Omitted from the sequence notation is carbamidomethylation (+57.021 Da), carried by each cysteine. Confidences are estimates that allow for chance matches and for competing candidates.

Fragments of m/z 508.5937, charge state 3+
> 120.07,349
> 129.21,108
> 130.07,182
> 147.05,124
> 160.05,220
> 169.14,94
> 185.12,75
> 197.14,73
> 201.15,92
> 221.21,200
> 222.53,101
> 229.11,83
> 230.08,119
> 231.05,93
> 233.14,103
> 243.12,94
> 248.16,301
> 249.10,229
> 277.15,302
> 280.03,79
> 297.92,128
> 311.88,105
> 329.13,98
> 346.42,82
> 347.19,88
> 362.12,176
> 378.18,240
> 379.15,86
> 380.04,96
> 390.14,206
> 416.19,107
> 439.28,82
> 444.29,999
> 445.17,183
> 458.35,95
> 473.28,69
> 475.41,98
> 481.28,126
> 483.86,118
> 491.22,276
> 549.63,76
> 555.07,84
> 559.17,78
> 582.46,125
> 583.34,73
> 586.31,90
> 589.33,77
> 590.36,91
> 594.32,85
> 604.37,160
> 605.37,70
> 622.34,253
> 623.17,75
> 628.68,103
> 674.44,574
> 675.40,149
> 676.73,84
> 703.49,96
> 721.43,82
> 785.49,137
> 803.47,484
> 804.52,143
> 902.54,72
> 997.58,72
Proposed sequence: MTFEIVETEPVTK, 99%
Mods: none
Calculated mass: 1522.7589 Da
Error: +0.2 ppm
Share of listed intensity explained: 51%
Bonds covered: 8 of 12
Protein match: Elongation factor P (efp, B7KT38)
Location: 130-142
Species: Methylorubrum extorquens
Measured neutral mass: 1522.759 Da
Marked peaks: 120.07 F immonium, 130.07 y1-NH3, 147.05 y1, 233.14 b2, 248.16 y2, 347.19 y3, 444.29 y4, 445.17 y4 iso1, 481.28 a4, 491.22 b4-H2O, 589.33 b10++, 594.32 a5, 604.37 b5-H2O, 605.37 b5-H2O iso1, 622.34 b5, 623.17 b5 iso1, 674.44 y6, 675.40 y6 iso1, 721.43 b6, 803.47 y7, 804.52 y7 iso1, 902.54 y8, 997.58 y9-H2O

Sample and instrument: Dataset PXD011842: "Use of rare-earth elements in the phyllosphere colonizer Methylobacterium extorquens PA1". Organism: Methylorubrum extorquens PA1. The sample: strain: PA1; material: bacterial cells. The peptides come from proteins digested with trypsin. Mass spectrometer Orbitrap Fusion, fragmentation HCD. Low-resolution MS/MS; allow 0.5 m/z on fragment masses.